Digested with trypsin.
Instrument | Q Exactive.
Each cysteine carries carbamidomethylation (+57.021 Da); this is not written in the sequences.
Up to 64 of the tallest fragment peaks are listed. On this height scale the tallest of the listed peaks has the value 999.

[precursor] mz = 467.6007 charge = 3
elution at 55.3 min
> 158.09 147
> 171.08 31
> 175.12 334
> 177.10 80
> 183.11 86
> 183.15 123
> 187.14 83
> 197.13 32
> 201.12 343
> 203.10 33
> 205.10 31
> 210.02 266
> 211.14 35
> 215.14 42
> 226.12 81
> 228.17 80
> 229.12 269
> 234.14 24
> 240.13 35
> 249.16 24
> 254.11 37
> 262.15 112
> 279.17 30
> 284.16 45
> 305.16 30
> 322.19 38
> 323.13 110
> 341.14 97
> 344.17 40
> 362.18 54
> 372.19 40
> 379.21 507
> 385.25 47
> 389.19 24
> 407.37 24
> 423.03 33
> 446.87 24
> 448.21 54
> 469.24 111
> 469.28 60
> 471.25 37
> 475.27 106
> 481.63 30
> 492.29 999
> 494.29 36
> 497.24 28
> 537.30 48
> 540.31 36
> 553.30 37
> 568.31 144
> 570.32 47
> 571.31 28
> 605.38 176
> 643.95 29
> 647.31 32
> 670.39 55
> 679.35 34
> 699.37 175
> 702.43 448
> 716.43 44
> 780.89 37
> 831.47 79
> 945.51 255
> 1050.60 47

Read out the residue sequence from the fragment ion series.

With m/z 467.6007 and charge 3+, the precursor has a neutral mass of 1399.780 Da.

From a start of water plus a proton (19.018), the y ions read from the C-terminal end:
y1 175.12: +156.10 = R
y2 322.19: +147.07 = F
y3 379.21: +57.02 = G
y4 492.29: +113.08 = L/I
y5 605.38: +113.09 = L/I
y6 702.43: +97.05 = P
y7 831.47: +129.04 = E
y8 945.51: +114.04 = N
The gap from the last y ion to the whole peptide (MH+) is 455.28, which corresponds to a gap, not read here

Beginning at a proton (1.007), read the b ions from the N-terminus:
b2 229.12: +228.11 = a gap that may be D + L/I, or E + V, or M + P (this step gives no order)
b? 570.32: +341.20 = a gap, not read here
b? 699.37: +129.05 = E

Across the two ladders, b 229.12 to the complement of y 945.51: 227.16 = a gap that may be K + V (this step gives no order)

Partial sequence: [228.11][227.16]NEPLLGFR. Read L as L or I.

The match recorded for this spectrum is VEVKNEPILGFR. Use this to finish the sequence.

The gap of 228.11 is VE, calculated 228.111.
The gap of 227.16 is VK, calculated 227.163.
Calculated mass 1399.782 Da; observed 1399.780 Da.

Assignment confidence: 99%
Identified fragments:
- 175.12: y1
- 322.19: y2
- 379.21: y3
- 492.29: y4
- 605.38: y5
- 702.43: y6
- 831.47: y7
- 945.51: y8
- 537.30: y9(2+)
- 229.12: b2
- 570.32: b5
- 699.37: b6
- 540.31: b10(2+)
- 158.09: y1-NH3
- 305.16: y2-NH3
- 362.18: y3-NH3
- 475.27: y4-NH3
- 553.30: b5-NH3
- 201.12: a2
- 177.10: internal GF-CO
- 183.15: internal PI-CO
- 205.10: internal GF
- 211.14: internal PI
- 228.17: internal VK
- 323.13: internal NEP-H2O
- 341.14: internal NEP
- 372.19: internal KNE
- 469.24: internal KNEP